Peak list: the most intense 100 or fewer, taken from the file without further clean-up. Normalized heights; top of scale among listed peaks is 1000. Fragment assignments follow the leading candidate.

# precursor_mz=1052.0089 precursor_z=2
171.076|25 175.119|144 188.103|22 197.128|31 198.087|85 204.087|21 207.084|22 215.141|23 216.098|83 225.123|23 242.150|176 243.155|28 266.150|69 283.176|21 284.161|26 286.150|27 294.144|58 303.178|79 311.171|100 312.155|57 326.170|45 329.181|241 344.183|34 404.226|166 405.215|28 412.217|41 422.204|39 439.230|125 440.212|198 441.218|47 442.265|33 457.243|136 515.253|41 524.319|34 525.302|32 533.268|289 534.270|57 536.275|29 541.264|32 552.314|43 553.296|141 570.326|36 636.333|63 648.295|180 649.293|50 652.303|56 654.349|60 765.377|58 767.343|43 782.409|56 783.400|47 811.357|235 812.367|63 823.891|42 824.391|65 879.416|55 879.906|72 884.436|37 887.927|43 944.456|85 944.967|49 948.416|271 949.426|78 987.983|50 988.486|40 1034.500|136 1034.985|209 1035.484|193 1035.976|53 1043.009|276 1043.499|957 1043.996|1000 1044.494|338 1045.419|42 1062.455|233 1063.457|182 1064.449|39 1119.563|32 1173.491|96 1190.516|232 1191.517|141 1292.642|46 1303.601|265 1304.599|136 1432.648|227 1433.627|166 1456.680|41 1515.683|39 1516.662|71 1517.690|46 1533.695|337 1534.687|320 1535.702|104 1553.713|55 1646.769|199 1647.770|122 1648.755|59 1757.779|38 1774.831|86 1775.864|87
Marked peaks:
  175.119 y(1)
  188.103 a(2)
  197.128 int. LT-H2O
  198.087 b(2)-H2O
  215.141 int. LT
  216.098 b(2)
  242.150 int. LQ
  243.155 int. LQ 13C
  286.150 y(2)-NH3
  303.178 y(2)
  311.171 b(3)-H2O
  312.155 b(3)-NH3
  326.170 int. LTE-H2O
  329.181 b(3)
  344.183 int. LTE
  404.226 y(3)
  439.230 b(4)-H2O
  440.212 b(4)-NH3
  441.218 b(4)-NH3 13C
  442.265 int. SLQL
  457.243 b(4)
  515.253 y(4)-H2O
  533.268 y(4)
  534.270 y(4) 13C
  552.314 b(5)-H2O
  553.296 b(5)-NH3
  570.326 b(5)
  648.295 y(5)
  649.293 y(5) 13C
  652.303 y(10)++
  654.349 b(6)-NH3
  767.343 y(12)++
  782.409 b(7)-H2O
  811.357 y(6)
  812.367 y(6) 13C
  823.891 y(13)++
  824.391 y(13)++ 13C
  879.416 y(14)-NH3++
  887.927 y(14)++
  944.456 y(15)++
  948.416 y(7)
  949.426 y(7) 13C
  987.983 y(16)++
  988.486 y(16)++ 13C
  1043.009 precursor-H2O++
  1043.499 precursor-NH3++
  1043.996 precursor-NH3++ 13C
  1044.494 precursor-NH3++ 13C2
  1045.419 y(8)-NH3
  1062.455 y(8)
  1063.457 y(8) 13C
  1173.491 y(9)-NH3
  1190.516 y(9)
  1191.517 y(9) 13C
  1292.642 b(11)
  1303.601 y(10)
  1304.599 y(10) 13C
  1432.648 y(11)
  1515.683 y(12)-H2O
  1516.662 y(12)-NH3
  1533.695 y(12)
  1534.687 y(12) 13C
  1535.702 y(12) 13C2
  1553.713 b(13)-NH3
  1646.769 y(13)
  1647.770 y(13) 13C
  1774.831 y(14)
Sequence: QSLQLTELQNHYDETQR
Confidence in the match: very strong, 99%
Also possible: -
Elemental formula: C88H139N27O33
Protein match: Paramyosin, short form-like (LOC103517606, A0A1S3DG15)
Position in protein: 20-36
Species: Diaphorina citri

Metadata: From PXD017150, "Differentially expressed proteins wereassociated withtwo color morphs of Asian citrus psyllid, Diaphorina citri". Sample organism: Diaphorina citri. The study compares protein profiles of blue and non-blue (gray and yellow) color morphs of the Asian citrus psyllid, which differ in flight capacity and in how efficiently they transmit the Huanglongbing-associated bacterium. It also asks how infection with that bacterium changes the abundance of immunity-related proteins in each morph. For digestion, trypsin was used. The data come from Q Exactive.